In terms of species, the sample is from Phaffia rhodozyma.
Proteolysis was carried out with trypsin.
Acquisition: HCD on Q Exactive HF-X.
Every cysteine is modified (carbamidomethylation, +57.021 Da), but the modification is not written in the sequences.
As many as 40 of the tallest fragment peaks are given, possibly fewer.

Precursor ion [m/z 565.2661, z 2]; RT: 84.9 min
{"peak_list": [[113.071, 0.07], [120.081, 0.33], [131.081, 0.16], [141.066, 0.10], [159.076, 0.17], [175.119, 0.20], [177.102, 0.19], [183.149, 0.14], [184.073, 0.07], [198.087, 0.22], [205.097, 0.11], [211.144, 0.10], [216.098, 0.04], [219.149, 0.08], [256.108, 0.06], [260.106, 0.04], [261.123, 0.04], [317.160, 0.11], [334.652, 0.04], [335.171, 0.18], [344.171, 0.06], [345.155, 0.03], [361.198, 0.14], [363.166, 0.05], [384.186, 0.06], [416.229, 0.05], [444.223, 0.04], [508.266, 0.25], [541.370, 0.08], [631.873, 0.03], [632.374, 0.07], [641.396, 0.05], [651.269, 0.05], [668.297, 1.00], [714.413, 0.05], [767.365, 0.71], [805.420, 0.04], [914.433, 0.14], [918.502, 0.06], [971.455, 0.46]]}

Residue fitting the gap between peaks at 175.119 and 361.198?
A gap of 186.079 fits tryptophan (W), residue mass 186.079.

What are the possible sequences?
GTGFVCFWR - 99%

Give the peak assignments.
imm. F 120.081, a2 131.081, b2-H2O 141.066, b2 159.076, y1 175.119, internal GF-CO 177.102, b3-H2O 198.087, internal GF 205.097, b3 216.098, internal VC 260.106, y4++ 334.652, a4 335.171, y2-NH3 344.171, b4-H2O 345.155, y2 361.198, b4 363.166, y5++ 384.186, b5-H2O 444.223, y3 508.266, y4-NH3 651.269, y4 668.297, y5 767.365, y6 914.433, y7 971.455

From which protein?
Nucleolar protein fibrillarin NOP77 (RRM superfamily) (A0A0F7SQP4), residues 452 to 460.

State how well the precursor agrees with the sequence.
A theoretical m/z of 565.2660 puts the error at +0.1 ppm.

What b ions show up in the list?
b2, b3 and b4.